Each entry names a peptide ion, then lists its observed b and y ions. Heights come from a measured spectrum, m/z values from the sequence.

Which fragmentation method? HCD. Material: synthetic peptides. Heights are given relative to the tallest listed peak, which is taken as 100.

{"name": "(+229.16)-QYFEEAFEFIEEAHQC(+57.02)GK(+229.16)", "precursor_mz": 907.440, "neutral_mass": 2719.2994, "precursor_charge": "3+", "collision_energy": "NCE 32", "mz": [120.081, 358.229, 376.276, 429.726, 433.297, 465.245, 521.292, 529.766, 593.328, 594.287, 650.829, 668.361, 721.386, 724.364, 797.403, 858.445, 862.419, 926.446, 929.482, 997.483, 1000.467, 1058.525, 1064.497, 1100.515, 1144.551, 1182.046, 1187.568, 1273.594, 1300.652, 1420.662, 1447.720, 1533.746, 1662.789, 1791.832, 1862.869], "intensity": [46, 29, 34, 86, 41, 25, 18, 23, 96, 25, 14, 16, 100, 16, 22, 73, 13, 36, 40, 71, 21, 25, 24, 8, 39, 14, 34, 71, 14, 32, 12, 13, 10, 12, 8], "ion": ["imm(F)", "b1", "y1", "y5++", "y2", "y6++", "b2", "y7++", "y3", "y8++", "y9++", "b3", "y4", "y10++", "b4", "y5", "y12++", "b5", "y6", "b6", "b14++", "y7", "b15++", "y16++", "b7", "y17++", "y8", "b8", "y9", "b9", "y10", "b10", "b11", "b12", "b13"]}

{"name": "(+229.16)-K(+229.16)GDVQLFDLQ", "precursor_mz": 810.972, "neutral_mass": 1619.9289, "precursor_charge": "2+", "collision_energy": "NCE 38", "mz": [147.076, 260.160, 493.805, 550.347, 587.428, 623.882, 681.395, 737.937, 759.477, 858.545, 986.604, 1099.688, 1246.756, 1361.783], "intensity": [26, 12, 100, 42, 5, 11, 90, 3, 12, 4, 10, 4, 1, 4], "ion": ["y1", "y2", "b5++", "b6++", "b1", "b7++", "b8++", "b9++", "b3", "b4", "b5", "b6", "b7", "b8"]}

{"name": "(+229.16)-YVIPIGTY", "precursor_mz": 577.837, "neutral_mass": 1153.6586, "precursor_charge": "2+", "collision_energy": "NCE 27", "mz": [182.081, 283.129, 340.150, 492.302, 550.287, 605.386, 702.439, 815.523, 872.544, 973.592], "intensity": [25, 10, 5, 15, 15, 100, 5, 64, 41, 13], "ion": ["y1", "y2", "y3", "b2", "y5", "b3", "b4", "b5", "b6", "b7"]}

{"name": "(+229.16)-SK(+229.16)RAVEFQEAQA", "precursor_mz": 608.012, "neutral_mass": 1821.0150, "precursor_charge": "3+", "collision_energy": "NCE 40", "mz": [218.114, 317.202, 415.784, 451.303, 500.837, 565.358, 638.893, 702.922, 767.443, 802.962, 1129.709], "intensity": [12, 3, 7, 4, 7, 71, 45, 86, 100, 14, 2], "ion": ["y2", "b1", "b3++", "b4++", "b5++", "b6++", "b7++", "b8++", "b9++", "b10++", "b6"]}

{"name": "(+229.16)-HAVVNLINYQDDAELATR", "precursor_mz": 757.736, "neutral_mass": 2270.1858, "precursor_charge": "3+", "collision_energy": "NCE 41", "mz": [175.119, 184.118, 219.637, 269.171, 276.167, 318.705, 347.204, 367.229, 375.727, 432.269, 438.266, 460.288, 488.811, 537.335, 589.330, 636.403, 660.367, 748.907, 750.446, 775.394, 863.530, 890.421, 976.614, 1018.480, 1181.543, 1295.586, 1408.670], "intensity": [41, 3, 11, 27, 9, 27, 13, 39, 81, 26, 84, 25, 2, 99, 8, 50, 48, 3, 100, 25, 26, 23, 3, 15, 10, 15, 2], "ion": ["y1", "b1++", "b2++", "b3++", "y2", "b4++", "y3", "b1", "b5++", "b6++", "b2", "y4", "b7++", "b3", "y5", "b4", "y6", "b11++", "b5", "y7", "b6", "y8", "b7", "y9", "y10", "y11", "y12"]}

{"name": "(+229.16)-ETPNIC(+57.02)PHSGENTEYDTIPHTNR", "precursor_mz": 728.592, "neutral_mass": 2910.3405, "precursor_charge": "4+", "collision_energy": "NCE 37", "mz": [175.119, 264.138, 289.162, 312.664, 359.213, 390.210, 460.260, 527.268, 557.313, 589.795, 624.321, 633.311, 671.356, 726.343, 737.405, 783.364, 784.440, 833.888, 838.453, 898.410, 944.471, 953.480, 979.941, 1037.455, 1116.543, 1178.583], "intensity": [14, 9, 2, 23, 6, 9, 13, 11, 2, 9, 100, 6, 21, 9, 5, 15, 18, 8, 8, 22, 20, 8, 3, 10, 6, 4], "ion": ["y1", "y4++", "y2", "y5++", "b1", "y3", "b2", "y4", "b3", "b8++", "y5", "b9++", "b4", "b11++", "y6", "b12++", "b5", "b13++", "y7", "b14++", "b6", "y8", "b15++", "b16++", "y9", "b8"]}

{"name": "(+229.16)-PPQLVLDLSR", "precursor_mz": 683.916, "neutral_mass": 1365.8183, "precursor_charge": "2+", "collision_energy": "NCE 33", "mz": [175.119, 375.235, 665.418, 992.598, 1040.610], "intensity": [25, 100, 12, 38, 12], "ion": ["y1", "y3", "b4", "b7", "y9"]}

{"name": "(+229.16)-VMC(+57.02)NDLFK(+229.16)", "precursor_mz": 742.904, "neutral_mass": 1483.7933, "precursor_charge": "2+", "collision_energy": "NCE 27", "mz": [329.239, 376.276, 460.279, 523.344, 620.310, 636.428, 751.455, 849.380, 865.498, 962.464, 1025.529, 1109.532, 1156.569], "intensity": [100, 55, 40, 33, 14, 100, 16, 87, 15, 15, 27, 18, 52], "ion": ["b1", "y1", "b2", "y2", "b3", "y3", "y4", "b5", "y5", "b6", "y6", "b7", "y7"]}

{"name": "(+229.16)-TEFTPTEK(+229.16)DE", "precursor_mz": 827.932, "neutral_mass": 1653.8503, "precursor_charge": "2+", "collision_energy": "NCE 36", "mz": [331.218, 460.260, 474.248, 607.329, 620.345, 696.892, 708.377, 749.388, 754.406, 805.429, 850.436, 906.477, 947.488, 1035.520, 1048.536, 1195.604, 1324.647], "intensity": [48, 100, 4, 70, 48, 22, 85, 22, 81, 7, 7, 7, 100, 11, 26, 15, 7], "ion": ["b1", "b2", "y6++", "b3", "y3", "b8++", "b4", "y4", "b9++", "b5", "y5", "b6", "y6", "b7", "y7", "y8", "y9"]}

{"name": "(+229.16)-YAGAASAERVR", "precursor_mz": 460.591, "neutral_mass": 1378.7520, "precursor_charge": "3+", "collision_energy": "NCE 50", "mz": [175.119, 215.648, 274.187, 280.169, 315.688, 359.204, 393.234, 394.722, 430.288, 458.752, 464.271, 494.270, 521.292, 559.331, 592.329, 630.368, 663.366, 717.400, 750.398, 788.437, 916.496, 987.533], "intensity": [93, 15, 33, 2, 3, 3, 65, 3, 4, 3, 52, 3, 100, 1, 36, 2, 8, 3, 3, 1, 2, 2], "ion": ["y1", "y3++", "y2", "y4++", "y5++", "y6++", "b1", "y7++", "y3", "y9++", "b2", "y10++", "b3", "y4", "b4", "y5", "b5", "y6", "b6", "y7", "y9", "y10"]}

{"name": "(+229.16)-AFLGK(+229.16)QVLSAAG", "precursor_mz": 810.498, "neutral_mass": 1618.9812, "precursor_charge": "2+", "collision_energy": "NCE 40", "mz": [147.076, 218.114, 301.207, 448.276, 552.352, 561.360, 601.887, 618.381, 658.429, 701.945, 737.463, 772.982, 975.639, 1002.615, 1059.636, 1103.698, 1172.720, 1202.766, 1319.788], "intensity": [4, 1, 49, 40, 100, 25, 66, 10, 43, 37, 10, 5, 3, 2, 5, 5, 2, 2, 3], "ion": ["y2", "y3", "b1", "b2", "b6++", "b3", "b7++", "b4", "b8++", "b9++", "b10++", "b11++", "b5", "y8", "y9", "b6", "y10", "b7", "y11"]}

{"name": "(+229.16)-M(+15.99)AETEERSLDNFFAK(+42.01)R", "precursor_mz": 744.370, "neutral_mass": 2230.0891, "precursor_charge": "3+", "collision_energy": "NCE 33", "mz": [175.119, 345.224, 377.206, 416.262, 448.243, 546.763, 563.330, 577.285, 648.346, 678.333, 704.335, 710.398, 712.868, 761.356, 777.389, 807.376, 824.441, 827.913, 834.890, 892.434, 908.425, 927.953, 936.418, 939.468, 943.943, 1028.996, 1052.552, 1139.584], "intensity": [40, 5, 5, 9, 4, 7, 14, 9, 24, 6, 44, 9, 100, 5, 6, 18, 69, 14, 6, 6, 5, 30, 3, 13, 7, 4, 6, 11], "ion": ["y1", "y2", "b1", "y3", "b2", "b7++", "y4", "b3", "y10++", "b4", "b10++", "y5", "y11++", "b11++", "y12++", "b5", "y6", "y13++", "b12++", "y14++", "b13++", "y15++", "b6", "y7", "b14++", "b15++", "y8", "y9"]}

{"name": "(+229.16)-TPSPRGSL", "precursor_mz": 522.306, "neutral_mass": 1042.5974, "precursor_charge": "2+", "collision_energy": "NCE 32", "mz": [132.102, 219.134, 276.155, 331.218, 357.201, 384.732, 413.243, 456.759, 515.303, 529.309, 616.341, 713.394], "intensity": [11, 14, 5, 91, 3, 47, 7, 16, 59, 7, 2, 100], "ion": ["y1", "y2", "y3", "b1", "y7++", "b5++", "b6++", "b7++", "b3", "y5", "y6", "y7"]}

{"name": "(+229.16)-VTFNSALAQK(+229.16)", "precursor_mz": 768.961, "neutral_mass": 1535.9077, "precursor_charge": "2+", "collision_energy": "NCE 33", "mz": [329.239, 376.276, 430.286, 504.334, 575.371, 577.355, 688.456, 691.398, 759.493, 778.430, 846.525, 849.467, 960.568, 962.551, 1033.588, 1107.636, 1161.646, 1208.684], "intensity": [100, 62, 46, 46, 62, 23, 31, 31, 23, 23, 23, 38, 23, 31, 23, 23, 15, 46], "ion": ["b1", "y1", "b2", "y2", "y3", "b3", "y4", "b4", "y5", "b5", "y6", "b6", "y7", "b7", "b8", "y8", "b9", "y9"]}